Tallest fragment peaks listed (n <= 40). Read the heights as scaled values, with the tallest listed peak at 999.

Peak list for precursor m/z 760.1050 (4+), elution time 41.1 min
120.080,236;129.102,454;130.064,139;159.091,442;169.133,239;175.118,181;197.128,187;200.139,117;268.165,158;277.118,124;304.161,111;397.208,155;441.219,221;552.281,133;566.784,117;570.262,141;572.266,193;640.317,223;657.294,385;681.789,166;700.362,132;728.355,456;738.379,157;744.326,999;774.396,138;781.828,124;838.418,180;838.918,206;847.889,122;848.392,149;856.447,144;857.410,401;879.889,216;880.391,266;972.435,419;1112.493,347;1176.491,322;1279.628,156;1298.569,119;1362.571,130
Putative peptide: KAQEDGVKFEFPVAEWGM(ox)DLSSEHER
Match probability: 0.99
Close rivals: none found
Modifications: oxidation on M18; Error: -0.5 ppm; Share of listed intensity explained: 92%; Bond coverage: 17 of 25; Stretches of unproven order: K1-A2, Q3-D5, G6-V7, F9-E10, P12-V13, A14-E15, G17-M18
Marked peaks: 120.080 imm. F, 159.091 imm. W, 169.133 internal PV-CO, 175.118 y1+, 197.128 internal PV, 200.139 b2+, 268.165 internal PVA, 277.118 y4-NH3++, 304.161 y2+, 397.208 internal PVAE, 441.219 y3+, 552.281 internal KFEF, 566.784 b10++, 570.262 y4+, 572.266 b5+, 640.317 b11++, 657.294 y5+, 681.789 y11++, 700.362 a7+, 728.355 b7+, 738.379 b13++, 744.326 y6+, 781.828 y13++, 838.418 b15++, 838.918 b15++ isotope, 847.889 y15-CH4SO++, 848.392 y15-CH4SO++ isotope, 856.447 b8+, 857.410 y7+, 879.889 y15++, 880.391 y15++ isotope, 972.435 y8+, 1112.493 y10-CH4SO+, 1176.491 y10+, 1279.628 b11+, 1298.569 y11-CH4SO+, 1362.571 y11+

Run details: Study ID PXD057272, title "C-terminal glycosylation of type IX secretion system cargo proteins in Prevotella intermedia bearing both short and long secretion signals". The sample was obtained from Prevotella intermedia ATCC 25611 = DSM 20706. Enzymatic digestion was performed using trypsin. The measurements were made on Orbitrap Fusion Lumos.